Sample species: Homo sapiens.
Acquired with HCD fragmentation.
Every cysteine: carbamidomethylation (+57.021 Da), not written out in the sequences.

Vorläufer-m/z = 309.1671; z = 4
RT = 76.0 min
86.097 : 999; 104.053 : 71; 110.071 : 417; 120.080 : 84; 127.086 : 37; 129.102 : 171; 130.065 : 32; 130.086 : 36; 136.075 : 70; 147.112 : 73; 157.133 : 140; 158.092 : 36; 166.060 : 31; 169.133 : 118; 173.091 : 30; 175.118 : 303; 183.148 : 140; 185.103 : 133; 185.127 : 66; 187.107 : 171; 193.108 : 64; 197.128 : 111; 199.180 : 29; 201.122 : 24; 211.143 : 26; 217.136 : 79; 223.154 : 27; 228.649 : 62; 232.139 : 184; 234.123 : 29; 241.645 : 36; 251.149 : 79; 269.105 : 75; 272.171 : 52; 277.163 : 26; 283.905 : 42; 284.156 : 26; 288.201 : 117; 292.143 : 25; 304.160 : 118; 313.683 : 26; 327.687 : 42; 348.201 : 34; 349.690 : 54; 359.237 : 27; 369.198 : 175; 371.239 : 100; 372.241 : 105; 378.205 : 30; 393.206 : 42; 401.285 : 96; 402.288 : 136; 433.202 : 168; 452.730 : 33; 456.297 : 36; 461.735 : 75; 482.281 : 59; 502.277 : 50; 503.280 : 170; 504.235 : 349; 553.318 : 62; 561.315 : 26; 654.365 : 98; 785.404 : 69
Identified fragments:
m/z 175.118: y(1) +R
m/z 232.139: y(2) +G
m/z 369.198: y(3) +H
m/z 185.103: y(3) 2+
m/z 482.281: y(4) +L
m/z 241.645: y(4) 2+
m/z 553.318: y(5) +A
m/z 277.163: y(5) 2+
m/z 654.365: y(6) +T
m/z 327.687: y(6) 2+
m/z 785.404: y(7) +M
m/z 393.206: y(7) 2+
m/z 461.735: y(8) 2+ +H
m/z 378.205: y(10) 3+ +PL
m/z 283.905: y(10) 4+
m/z 158.092: y(1)-NH3
m/z 452.730: y(8)-H2O 2+
m/z 157.133: AL-CO internal
m/z 173.091: TA internal
m/z 183.148: PL-CO internal
m/z 185.127: AL internal
m/z 211.143: PL internal
m/z 223.154: LH-CO internal
m/z 251.149: LH internal
m/z 269.105: HM internal
m/z 348.201: PLH internal
m/z 86.097: immonium L/I
m/z 104.053: immonium M
m/z 110.071: immonium H
m/z 284.156: y(10) 4+ isotope
Likeliest peptide: TPLHMTALHGR [almost certain]
Modifications: none; Chemical formula: C53H88N18O14S; Calculated mass: 1232.6448 Da; Precursor error: -4.5 ppm; Bonds covered: 9 of 10; Protein match: Serine/threonine-protein phosphatase 6 regulatory ankyrin repeat subunit A (ANKRD28, O15084); Location: 308-318; Species: Homo sapiens; Observed mass: 1232.639 Da; Residues whose order the peaks leave open: P2-L3